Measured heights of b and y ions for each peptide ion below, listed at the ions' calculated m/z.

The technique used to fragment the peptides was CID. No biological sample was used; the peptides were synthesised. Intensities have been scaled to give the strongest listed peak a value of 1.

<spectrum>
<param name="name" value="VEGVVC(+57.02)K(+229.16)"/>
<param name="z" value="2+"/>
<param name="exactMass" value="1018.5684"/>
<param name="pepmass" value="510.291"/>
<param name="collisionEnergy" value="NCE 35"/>
<mzs>229.1183 286.1397 367.7253 376.2757 385.2082 396.2360 460.7573 484.2766 536.3064 635.3748 644.3073 734.4432 791.4647</mzs>
<intensities>0.14 0.21 0.09 0.53 0.46 0.22 0.13 0.39 0.85 1.00 0.10 0.11 0.22</intensities>
<assignment>"b2" "b3" "y4++" "y1" "b4" "y5++" "y6++" "b5" "y2" "y3" "b6" "y4" "y5"</assignment>
</spectrum>

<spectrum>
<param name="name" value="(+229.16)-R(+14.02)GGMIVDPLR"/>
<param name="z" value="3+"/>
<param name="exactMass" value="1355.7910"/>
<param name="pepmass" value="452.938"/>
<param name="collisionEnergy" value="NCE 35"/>
<mzs>175.1190 300.1792 379.7309 385.2558 429.2651 486.7785 500.2827 535.3049 591.8469 599.3511</mzs>
<intensities>0.03 0.02 0.02 0.56 0.07 1.00 0.04 0.04 0.05 0.02</intensities>
<assignment>"y1" "y5++" "b5++" "y3" "b6++" "b7++" "y4" "b8++" "b9++" "y5"</assignment>
</spectrum>

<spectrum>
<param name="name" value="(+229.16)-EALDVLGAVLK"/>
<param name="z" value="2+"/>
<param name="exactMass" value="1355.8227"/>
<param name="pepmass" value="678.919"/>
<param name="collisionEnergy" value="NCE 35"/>
<mzs>244.1656 260.1969 359.2653 430.3024 487.3239 543.3340 600.4079 658.3609 699.4763 757.4293 814.5033 870.5134 927.5349 998.5720 1097.6404 1210.7245</mzs>
<intensities>0.05 0.24 0.24 0.05 0.24 0.32 0.22 0.85 0.34 0.83 0.10 0.44 0.68 1.00 0.95 0.44</intensities>
<assignment>"y5++" "y2" "y3" "y4" "y5" "b3" "y6" "b4" "y7" "b5" "y8" "b6" "b7" "b8" "b9" "b10"</assignment>
</spectrum>

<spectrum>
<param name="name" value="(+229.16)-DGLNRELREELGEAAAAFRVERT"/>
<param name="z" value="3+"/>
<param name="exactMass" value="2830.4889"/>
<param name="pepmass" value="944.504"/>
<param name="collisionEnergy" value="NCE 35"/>
<mzs>345.1971 546.3015 592.3409 629.3456 656.8622 695.8755 721.3835 760.3968 777.9255 785.4467 806.4362 807.4471 824.9181 870.9575 878.4843 902.9686 914.4893 959.5107 1013.0317 1024.0320 1086.5659 1091.5956 1102.0825 1164.6166 1183.6744 1244.1567 1278.6720 1312.7170</mzs>
<intensities>0.42 0.17 0.17 0.08 0.17 0.17 0.17 0.42 0.08 0.33 0.17 0.08 0.83 1.00 0.58 0.17 0.67 0.42 0.08 0.08 0.08 0.17 0.08 0.08 0.17 0.33 0.42 0.08</intensities>
<assignment>"b1" "y10++" "b8++" "b4" "b9++" "y13++" "b10++" "y14++" "b11++" "b5" "b12++" "y6" "y15++" "b13++" "y7" "y16++" "b6" "y17++" "b17++" "y18++" "b18++" "y10" "y19++" "b19++" "b8" "y22++" "b21++" "b9"</assignment>
</spectrum>

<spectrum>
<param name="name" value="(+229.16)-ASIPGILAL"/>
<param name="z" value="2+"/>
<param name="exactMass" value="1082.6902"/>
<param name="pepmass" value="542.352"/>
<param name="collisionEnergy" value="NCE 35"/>
<mzs>203.1390 316.2231 429.3072 501.3234 583.3813 768.4817 881.5658</mzs>
<intensities>0.20 0.50 0.10 1.00 1.00 1.00 0.50</intensities>
<assignment>"y2" "y3" "y4" "b3" "y6" "b6" "b7"</assignment>
</spectrum>

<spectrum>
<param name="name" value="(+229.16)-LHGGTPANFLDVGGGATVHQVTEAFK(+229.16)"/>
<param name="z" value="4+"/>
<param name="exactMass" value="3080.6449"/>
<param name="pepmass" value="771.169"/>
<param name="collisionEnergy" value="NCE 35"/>
<mzs>343.2543 376.2757 396.7319 412.7394 429.9135 432.2505 462.2736 463.5960 480.3132 487.2751 489.2719 506.2822 523.3442 525.2894 526.3029 537.3347 544.2965 562.8062 577.3193 594.3813 594.8323 615.6616 619.3481 644.3666 653.3563 676.8616 677.6918 695.4038 702.3792 720.3781 723.4238 726.3959 730.4089 740.3934 753.4008 754.9066 758.9197 764.0725 783.4173 787.4304 792.4565 796.4234 811.9280 815.9412 824.4716 830.1060 847.4466 849.1131 853.7766 863.4937 865.4753 897.9705 902.7994 913.8066 923.5400 947.5046 977.5366 979.5309 1016.0341 1051.5985 1053.0651 1080.0634 1110.0865 1124.6050 1129.5977 1180.1215 1188.6575 1194.1315 1280.1613</mzs>
<intensities>0.02 0.28 0.02 0.02 0.05 0.03 0.03 0.02 0.05 0.01 0.12 0.02 0.37 0.02 0.03 0.02 0.02 0.51 0.02 0.22 0.08 0.02 0.14 0.04 0.02 0.75 0.26 0.20 0.04 0.11 0.17 0.74 0.13 0.06 0.29 0.35 0.09 0.05 0.12 0.47 0.05 0.08 0.19 1.00 0.53 0.33 0.19 0.04 0.72 0.07 0.32 0.08 0.38 0.10 0.50 0.06 0.08 0.21 0.02 0.02 0.05 0.04 0.04 0.02 0.19 0.06 0.01 0.02 0.05</intensities>
<assignment>"b1" "y1" "b6++" "y5++" "y9+++" "b7++" "y6++" "y10+++" "b2" "y11+++" "b8++" "y12+++" "y2" "y13+++" "y7++" "b3" "y14+++" "b9++" "y15+++" "y3" "y8++" "y16+++" "b10++" "y9++" "y17+++" "b11++" "b19+++" "b5" "y18+++" "b20+++" "y4" "b12++" "y11++" "y19+++" "b21+++" "b13++" "y12++" "y20+++" "b14++" "y13++" "b6" "y21+++" "b15++" "y14++" "y5" "y22+++" "b16++" "y23+++" "b24+++" "b7" "y15++" "b17++" "b25+++" "y25+++" "y6" "b18++" "b8" "y17++" "b19++" "y7" "y18++" "b20++" "y19++" "b9" "b21++" "b22++" "y8" "y21++" "b24++"</assignment>
</spectrum>

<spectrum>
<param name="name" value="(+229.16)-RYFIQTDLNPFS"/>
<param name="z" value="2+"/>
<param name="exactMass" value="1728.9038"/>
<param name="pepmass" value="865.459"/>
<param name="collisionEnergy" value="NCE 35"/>
<mzs>350.1711 386.2713 464.2140 519.8004 549.3347 577.2980 633.8558 690.8773 692.3250 696.4031 739.4037 793.3727 809.4871 812.9379 921.4312 937.5457 1034.5153 1038.5934 1153.6204 1266.7043 1344.6471 1380.7473</mzs>
<intensities>0.12 0.03 0.02 0.02 0.01 0.49 0.15 1.00 0.23 0.11 0.39 0.03 0.17 0.24 0.03 0.08 0.07 0.03 0.25 0.09 0.02 0.37</intensities>
<assignment>"y3" "b1" "y4" "b6++" "b2" "y5" "b8++" "b9++" "y6" "b3" "b10++" "y7" "b4" "b11++" "y8" "b5" "y9" "b6" "b7" "b8" "y11" "b9"</assignment>
</spectrum>

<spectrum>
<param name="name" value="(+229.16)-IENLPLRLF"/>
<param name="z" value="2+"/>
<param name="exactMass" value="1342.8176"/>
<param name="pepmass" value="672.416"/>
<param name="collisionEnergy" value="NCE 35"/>
<mzs>279.1703 343.2543 435.2714 436.7713 472.2969 501.2926 533.3345 548.3555 586.3398 589.8766 645.4083 699.4238 758.4923 796.4766 872.5353 909.5607 1001.5778 1065.6617</mzs>
<intensities>0.03 0.22 0.06 0.02 0.40 0.01 1.00 0.02 0.51 0.53 0.42 0.89 0.13 0.04 0.42 0.21 0.43 0.01</intensities>
<assignment>"y2" "b1" "y3" "y7++" "b2" "y8++" "b7++" "y4" "b3" "b8++" "y5" "b4" "y6" "b5" "y7" "b6" "y8" "b7"</assignment>
</spectrum>

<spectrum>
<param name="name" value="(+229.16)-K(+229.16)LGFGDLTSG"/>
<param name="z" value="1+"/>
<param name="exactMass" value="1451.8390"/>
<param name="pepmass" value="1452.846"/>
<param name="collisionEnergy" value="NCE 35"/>
<mzs>587.4281 700.5121 757.5336 904.6021 961.6235 1076.6505 1189.7345 1290.7822 1377.8142</mzs>
<intensities>0.25 0.12 0.08 0.11 0.06 1.00 0.15 0.12 0.06</intensities>
<assignment>"b1" "b2" "b3" "b4" "b5" "b6" "b7" "b8" "b9"</assignment>
</spectrum>

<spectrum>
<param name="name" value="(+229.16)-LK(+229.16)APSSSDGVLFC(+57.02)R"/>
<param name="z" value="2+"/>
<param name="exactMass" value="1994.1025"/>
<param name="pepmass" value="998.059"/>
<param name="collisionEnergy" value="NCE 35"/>
<mzs>343.2543 482.2180 595.3021 622.8661 651.3769 700.5121 751.3920 757.4531 771.5493 826.9350 830.9874 866.4189 868.6021 911.0027 953.4509 955.6341 1040.4829 1042.6661 1127.5150 1129.6981 1224.5677 1244.7251 1295.6049 1400.8149 1513.8990 1652.8628 1660.9674 1820.9980</mzs>
<intensities>0.01 0.01 0.02 0.04 0.03 0.24 1.00 0.07 0.18 0.08 0.06 0.03 0.01 0.04 0.07 0.04 0.02 0.02 0.02 0.02 0.25 0.87 0.17 0.05 0.03 0.07 0.02 0.03</intensities>
<assignment>"b1" "y3" "y4" "b8++" "b9++" "b2" "y6" "b11++" "b3" "y13++" "b12++" "y7" "b4" "b13++" "y8" "b5" "y9" "b6" "y10" "b7" "y11" "b8" "y12" "b10" "b11" "y13" "b12" "b13"</assignment>
</spectrum>